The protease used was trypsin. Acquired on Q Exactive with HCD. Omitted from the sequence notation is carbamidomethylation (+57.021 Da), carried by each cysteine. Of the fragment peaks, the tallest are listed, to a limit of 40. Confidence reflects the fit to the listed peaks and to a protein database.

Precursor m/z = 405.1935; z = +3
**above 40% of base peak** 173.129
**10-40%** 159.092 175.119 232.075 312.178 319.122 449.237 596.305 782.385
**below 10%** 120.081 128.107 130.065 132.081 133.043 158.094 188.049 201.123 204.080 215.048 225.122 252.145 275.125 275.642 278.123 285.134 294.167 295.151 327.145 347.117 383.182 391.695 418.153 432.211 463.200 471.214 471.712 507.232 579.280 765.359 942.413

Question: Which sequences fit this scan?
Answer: {"SLACWFHHR": 0.99}

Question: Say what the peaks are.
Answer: [(175.12, "y1"), (312.18, "y2"), (449.24, "y3"), (225.12, "y3^2+"), (596.31, "y4"), (782.39, "y5"), (391.70, "y5^2+"), (942.41, "y6"), (471.71, "y6^2+"), (507.23, "y7^2+"), (201.12, "b2"), (158.09, "y1-NH3"), (294.17, "y2-H2O"), (295.15, "y2-NH3"), (432.21, "y3-NH3"), (579.28, "y4-NH3"), (765.36, "y5-NH3"), (383.18, "y5-NH3^2+"), (463.20, "y6-NH3^2+"), (173.13, "a2"), (204.08, "int. AC-CO"), (232.08, "int. AC"), (275.13, "int. HH"), (285.13, "int. FH"), (319.12, "int. CW-CO"), (347.12, "int. CW"), (418.15, "int. ACW"), (471.21, "int. WFH"), (120.08, "immonium F"), (133.04, "immonium C(cam)"), (159.09, "immonium W")]

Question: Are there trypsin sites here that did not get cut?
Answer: Count: 0.